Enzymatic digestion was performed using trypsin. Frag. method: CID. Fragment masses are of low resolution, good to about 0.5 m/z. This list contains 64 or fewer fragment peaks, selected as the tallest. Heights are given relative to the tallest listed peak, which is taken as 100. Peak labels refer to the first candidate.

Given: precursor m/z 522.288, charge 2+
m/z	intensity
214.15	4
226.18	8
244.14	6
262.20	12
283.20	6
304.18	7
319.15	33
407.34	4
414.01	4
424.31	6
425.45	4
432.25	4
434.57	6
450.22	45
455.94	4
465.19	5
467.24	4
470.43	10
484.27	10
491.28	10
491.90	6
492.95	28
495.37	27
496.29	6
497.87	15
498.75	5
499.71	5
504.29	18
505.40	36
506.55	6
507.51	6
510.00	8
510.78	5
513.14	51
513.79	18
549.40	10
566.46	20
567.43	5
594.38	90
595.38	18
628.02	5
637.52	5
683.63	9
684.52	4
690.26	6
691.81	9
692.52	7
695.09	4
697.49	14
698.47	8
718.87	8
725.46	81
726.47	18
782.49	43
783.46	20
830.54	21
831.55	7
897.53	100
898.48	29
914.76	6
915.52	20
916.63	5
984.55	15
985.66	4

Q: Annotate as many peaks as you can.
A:
262.20  y2 +DK
319.15  y3 +G
450.22  y4 +M
549.40  y5 +V
830.54  y8 +PLA
214.15  b1 +(cam)-R
424.31  b3 +PL
495.37  b4 +A
594.38  b5 +V
725.46  b6 +M
782.49  b7 +G
897.53  b8 +D
244.14  y2-H2O
432.25  y4-H2O
407.34  b3-NH3
283.20  a2
566.46  a5
697.49  a6
513.14  prec-H2O 2+
496.29  b4 isotope
595.38  b5 isotope
726.47  b6 isotope
783.46  b7 isotope
831.55  y8 isotope
898.48  b8 isotope

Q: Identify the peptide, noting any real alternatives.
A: (cam)-RPLAVMGDK - 0.85; alternatively something unlisted - 0.15

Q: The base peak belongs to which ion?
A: That's b8 at m/z 897.53, in other words the first 8 residues (RPLAVMGD), charge 1+.